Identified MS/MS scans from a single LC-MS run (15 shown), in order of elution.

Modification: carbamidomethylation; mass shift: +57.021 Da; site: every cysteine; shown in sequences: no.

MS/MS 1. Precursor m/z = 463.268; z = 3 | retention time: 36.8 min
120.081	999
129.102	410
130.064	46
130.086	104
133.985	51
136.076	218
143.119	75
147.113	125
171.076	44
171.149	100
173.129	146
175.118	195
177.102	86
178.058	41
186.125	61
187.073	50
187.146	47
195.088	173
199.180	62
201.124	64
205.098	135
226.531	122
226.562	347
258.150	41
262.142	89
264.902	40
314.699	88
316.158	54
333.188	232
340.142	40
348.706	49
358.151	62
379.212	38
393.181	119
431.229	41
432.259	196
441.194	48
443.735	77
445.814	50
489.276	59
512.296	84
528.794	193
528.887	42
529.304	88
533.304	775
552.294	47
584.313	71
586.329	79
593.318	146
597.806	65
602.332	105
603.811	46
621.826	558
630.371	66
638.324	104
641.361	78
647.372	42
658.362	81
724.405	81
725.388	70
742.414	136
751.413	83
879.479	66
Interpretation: KLIDGNTLTVTGR
Assignment confidence: 99%
Competing matches: nothing close
Observed mass: 1386.782 Da
Ions assigned: 175.118 is y1+ | 258.150 is y5-H2O++ | 316.158 is y3-NH3+ | 333.188 is y3+ | 432.259 is y4+ | 533.304 is y5+ | 641.361 is b6+ | 724.405 is b7-H2O+ | 725.388 is b7-NH3+ | 742.414 is b7+

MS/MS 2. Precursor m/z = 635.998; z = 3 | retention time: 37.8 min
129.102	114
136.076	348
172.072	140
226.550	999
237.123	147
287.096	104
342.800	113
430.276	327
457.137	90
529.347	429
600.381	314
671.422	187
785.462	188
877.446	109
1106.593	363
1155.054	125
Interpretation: NGDTANKVGTYNAAVLAAR
Assignment confidence: 90%
Competing matches: nothing close
Observed mass: 1904.972 Da
Ions assigned: 136.076 is imm(Y) | 172.072 is b2+ | 287.096 is b3+ | 430.276 is y4+ | 529.347 is y5+ | 600.381 is y6+ | 671.422 is y7+ | 785.462 is y8+ | 1106.593 is y11+

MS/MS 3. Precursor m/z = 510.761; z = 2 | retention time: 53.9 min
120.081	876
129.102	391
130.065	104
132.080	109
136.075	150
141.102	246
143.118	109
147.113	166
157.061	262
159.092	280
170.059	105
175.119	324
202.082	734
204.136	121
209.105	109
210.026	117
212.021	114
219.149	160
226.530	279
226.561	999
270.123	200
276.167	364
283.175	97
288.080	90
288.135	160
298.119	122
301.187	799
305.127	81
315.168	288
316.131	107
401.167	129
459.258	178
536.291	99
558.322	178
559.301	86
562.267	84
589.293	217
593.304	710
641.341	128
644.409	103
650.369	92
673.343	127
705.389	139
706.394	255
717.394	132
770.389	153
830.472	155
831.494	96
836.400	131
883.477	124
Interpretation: EWFVSAPGK
Assignment confidence: 99%
Competing matches: nothing close
Observed mass: 1019.507 Da
Ions assigned: 120.081 is imm(F) | 129.102 is y1-H2O+ | 147.113 is y1+ | 159.092 is imm(W) | 204.136 is y2+ | 283.175 is y3-H2O+ | 288.135 is a2+ | 298.119 is b2-H2O+ | 301.187 is y3+ | 316.131 is b2+ | 459.258 is y5+ | 558.322 is y6+ | 562.267 is b4+ | 705.389 is y7+

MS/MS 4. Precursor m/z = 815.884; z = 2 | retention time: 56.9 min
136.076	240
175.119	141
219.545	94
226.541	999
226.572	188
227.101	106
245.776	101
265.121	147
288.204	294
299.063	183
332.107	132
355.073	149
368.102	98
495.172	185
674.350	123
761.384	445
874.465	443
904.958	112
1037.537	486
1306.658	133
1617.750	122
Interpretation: YTDDVYLSSSPDLR
Assignment confidence: 99%
Competing matches: nothing close
Observed mass: 1629.753 Da
Ions assigned: 136.076 is imm(Y) | 175.119 is y1+ | 265.121 is b2+ | 288.204 is y2+ | 332.107 is internal-TDD | 495.172 is b4+ | 674.350 is y6+ | 761.384 is y7+ | 874.465 is y8+ | 1037.537 is y9+

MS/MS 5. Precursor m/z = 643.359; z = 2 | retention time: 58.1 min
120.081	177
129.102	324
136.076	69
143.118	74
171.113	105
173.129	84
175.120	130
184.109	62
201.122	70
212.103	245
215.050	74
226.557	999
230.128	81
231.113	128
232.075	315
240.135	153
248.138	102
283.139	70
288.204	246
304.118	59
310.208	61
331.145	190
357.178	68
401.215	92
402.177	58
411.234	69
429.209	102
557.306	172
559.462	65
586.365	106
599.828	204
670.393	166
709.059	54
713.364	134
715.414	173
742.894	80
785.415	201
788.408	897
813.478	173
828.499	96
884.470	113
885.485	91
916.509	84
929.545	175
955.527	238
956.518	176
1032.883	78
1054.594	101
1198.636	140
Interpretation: LDQTLEGIQIR
Assignment confidence: 90%
Competing matches: nothing close
Observed mass: 1284.703 Da
Ions assigned: 175.120 is y1+ | 201.122 is a2+ | 288.204 is y2+ | 357.178 is b3+ | 586.365 is y5+ | 715.414 is y6+ | 828.499 is y7+ | 929.545 is y8+
Probably mixed in: ACVAVDLPGDIR, charge 2, m/z 643.33; its peaks: 232.075 is b2+ | 331.145 is b3+ | 557.306 is y5+ | 670.393 is y6+ | 785.415 is y7+ | 955.527 is y9+ | 1054.594 is y10+

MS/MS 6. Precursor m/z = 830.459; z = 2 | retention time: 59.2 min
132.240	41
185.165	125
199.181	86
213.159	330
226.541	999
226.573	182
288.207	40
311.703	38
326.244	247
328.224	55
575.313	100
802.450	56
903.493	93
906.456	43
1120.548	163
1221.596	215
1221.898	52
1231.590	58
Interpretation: LVLITGCTGGIGQATAK
Assignment confidence: 90%
Competing matches: nothing close
Observed mass: 1658.903 Da
Ions assigned: 185.165 is a2+ | 213.159 is b2+ | 326.244 is b3+ | 328.224 is internal-LIT | 575.313 is y6+ | 802.450 is y9+ | 903.493 is y10+ | 1120.548 is y12+ | 1221.596 is y13+

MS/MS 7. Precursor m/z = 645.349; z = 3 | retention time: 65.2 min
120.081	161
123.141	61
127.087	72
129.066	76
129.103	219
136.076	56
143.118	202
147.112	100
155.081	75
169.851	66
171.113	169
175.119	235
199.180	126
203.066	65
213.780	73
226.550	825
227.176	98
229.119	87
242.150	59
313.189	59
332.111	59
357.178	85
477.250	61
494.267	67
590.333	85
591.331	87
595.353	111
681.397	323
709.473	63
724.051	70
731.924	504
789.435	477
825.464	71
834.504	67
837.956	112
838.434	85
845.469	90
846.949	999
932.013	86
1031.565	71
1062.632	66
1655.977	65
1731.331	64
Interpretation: AGIDDTATTLIYTGRPLR
Assignment confidence: 90%
Competing matches: nothing close
Observed mass: 1933.025 Da
Ions assigned: 129.066 is b2+ | 136.076 is imm(Y) | 143.118 is internal-GI-CO | 171.113 is internal-GI | 175.119 is y1+ | 199.180 is internal-LI-CO | 227.176 is internal-LI | 229.119 is internal-ID | 242.150 is b3+ | 332.111 is internal-DDT | 357.178 is b4+ | 595.353 is y10++ | 681.397 is y12++ | 731.924 is y13++ | 789.435 is y14++ | 838.434 is y15-NH3++ | 845.469 is y7-NH3+ | 846.949 is y15++

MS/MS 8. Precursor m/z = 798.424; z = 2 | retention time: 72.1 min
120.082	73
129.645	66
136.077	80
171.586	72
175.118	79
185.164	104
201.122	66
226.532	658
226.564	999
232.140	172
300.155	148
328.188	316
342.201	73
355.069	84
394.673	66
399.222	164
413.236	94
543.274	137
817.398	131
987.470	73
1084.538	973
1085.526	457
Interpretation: VLDLAPGIGDVAGADGR
Assignment confidence: 90%
Competing matches: nothing close
Observed mass: 1594.833 Da
Ions assigned: 175.118 is y1+ | 185.164 is a2+ | 232.140 is y2+ | 300.155 is internal-DLA | 328.188 is b3+ | 342.201 is internal-LDL | 413.236 is internal-LDLA | 987.470 is y11+ | 1084.538 is y12+

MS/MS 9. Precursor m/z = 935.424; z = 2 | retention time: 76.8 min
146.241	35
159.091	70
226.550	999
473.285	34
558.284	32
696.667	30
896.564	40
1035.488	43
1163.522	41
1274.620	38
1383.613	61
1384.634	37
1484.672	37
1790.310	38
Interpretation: AAGWTGYQDTWESLER
Assignment confidence: 90%
Competing matches: nothing close
Observed mass: 1868.833 Da
Ions assigned: 159.091 is imm(W) | 1035.488 is y8+ | 1163.522 is y9+ | 1383.613 is y11+ | 1484.672 is y12+

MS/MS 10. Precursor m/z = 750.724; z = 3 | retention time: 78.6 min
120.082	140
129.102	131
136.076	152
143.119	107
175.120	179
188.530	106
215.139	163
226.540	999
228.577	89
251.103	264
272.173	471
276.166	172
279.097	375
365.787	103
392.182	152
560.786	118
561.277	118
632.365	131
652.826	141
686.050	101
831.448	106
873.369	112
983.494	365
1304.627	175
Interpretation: DYLVTIGIAPSHPSTGFGYVR
Assignment confidence: 90%
Competing matches: nothing close
Observed mass: 2249.150 Da
Ions assigned: 120.082 is imm(F) | 136.076 is imm(Y) | 175.120 is y1+ | 215.139 is internal-TI | 251.103 is a2+ | 279.097 is b2+ | 392.182 is b3+ | 560.786 is y10++ | 652.826 is y12++ | 983.494 is y9+ | 1304.627 is y12+

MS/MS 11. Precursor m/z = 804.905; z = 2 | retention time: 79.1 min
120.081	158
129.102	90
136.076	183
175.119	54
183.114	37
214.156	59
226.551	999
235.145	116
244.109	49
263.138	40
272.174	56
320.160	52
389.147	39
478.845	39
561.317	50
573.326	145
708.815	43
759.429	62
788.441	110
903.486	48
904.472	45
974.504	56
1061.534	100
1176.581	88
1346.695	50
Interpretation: VYGLDSADGAVLWSR
Assignment confidence: 99%
Competing matches: nothing close
Observed mass: 1607.795 Da
Ions assigned: 136.076 is imm(Y) | 175.119 is y1+ | 235.145 is a2+ | 263.138 is b2+ | 320.160 is b3+ | 561.317 is y4+ | 788.441 is y7+ | 903.486 is y8+ | 974.504 is y9+ | 1061.534 is y10+ | 1176.581 is y11+ | 1346.695 is y13+

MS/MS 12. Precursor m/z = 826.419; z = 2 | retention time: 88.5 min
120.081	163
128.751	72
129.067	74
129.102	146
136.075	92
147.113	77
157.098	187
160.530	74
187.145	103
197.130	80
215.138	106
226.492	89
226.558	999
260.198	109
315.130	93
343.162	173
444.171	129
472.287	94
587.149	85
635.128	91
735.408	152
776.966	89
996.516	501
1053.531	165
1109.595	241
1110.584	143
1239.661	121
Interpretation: VGADAEIGGFGGVFDLK
Assignment confidence: 90%
Competing matches: nothing close
Observed mass: 1650.823 Da
Ions assigned: 120.081 is imm(F) | 129.102 is a2+ | 147.113 is y1+ | 157.098 is b2+ | 260.198 is y2+ | 315.130 is internal-GADA | 343.162 is b4+ | 735.408 is y7+ | 996.516 is y10+ | 1109.595 is y11+

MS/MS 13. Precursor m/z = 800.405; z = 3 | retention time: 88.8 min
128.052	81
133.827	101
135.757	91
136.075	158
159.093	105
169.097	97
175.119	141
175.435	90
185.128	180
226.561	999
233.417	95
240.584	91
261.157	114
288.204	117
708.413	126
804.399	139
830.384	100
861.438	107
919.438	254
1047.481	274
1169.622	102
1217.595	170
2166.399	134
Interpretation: IANDPAFTPAALGIQDCGLGELR
Assignment confidence: 90%
Competing matches: nothing close
Observed mass: 2398.193 Da
Ions assigned: 175.119 is y1+ | 185.128 is b2+ | 288.204 is y2+ | 804.399 is y7+ | 919.438 is y8+ | 1047.481 is y9+ | 1217.595 is y11+

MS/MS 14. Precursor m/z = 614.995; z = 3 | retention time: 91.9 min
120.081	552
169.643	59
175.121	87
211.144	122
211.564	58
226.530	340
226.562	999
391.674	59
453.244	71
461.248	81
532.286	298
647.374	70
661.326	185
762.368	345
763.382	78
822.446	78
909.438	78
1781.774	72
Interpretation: AGGPGLPLSALFTEASAQR
Assignment confidence: 90%
Competing matches: nothing close
Observed mass: 1841.963 Da
Ions assigned: 120.081 is imm(F) | 175.121 is y1+ | 211.144 is internal-LP | 453.244 is b6+ | 461.248 is y4+ | 532.286 is y5+ | 661.326 is y6+ | 762.368 is y7+ | 909.438 is y8+

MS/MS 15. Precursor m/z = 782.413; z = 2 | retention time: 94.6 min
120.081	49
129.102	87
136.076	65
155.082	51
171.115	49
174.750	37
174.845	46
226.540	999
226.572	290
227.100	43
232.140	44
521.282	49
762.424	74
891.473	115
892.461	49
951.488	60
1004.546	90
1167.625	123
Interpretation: LGPEYLEQIFGAAR
Assignment confidence: 90%
Competing matches: nothing close
Observed mass: 1562.811 Da
Ions assigned: 120.081 is imm(F) | 136.076 is imm(Y) | 171.115 is b2+ | 521.282 is y5+ | 762.424 is y7+ | 891.473 is y8+ | 1004.546 is y9+ | 1167.625 is y10+

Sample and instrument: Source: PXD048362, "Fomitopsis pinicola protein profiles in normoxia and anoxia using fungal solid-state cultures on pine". The biological source of the sample is Fomitopsis pinicola. Proteins run briefly into SDS-PAGE, excised as a single band, trypsin digested; peptides analysed by LC-MS/MS on an Orbitrap (Q-Exactive HF / Exploris 480). The proteins underwent trypsin digestion. Instrument of acquisition: Orbitrap Exploris 480.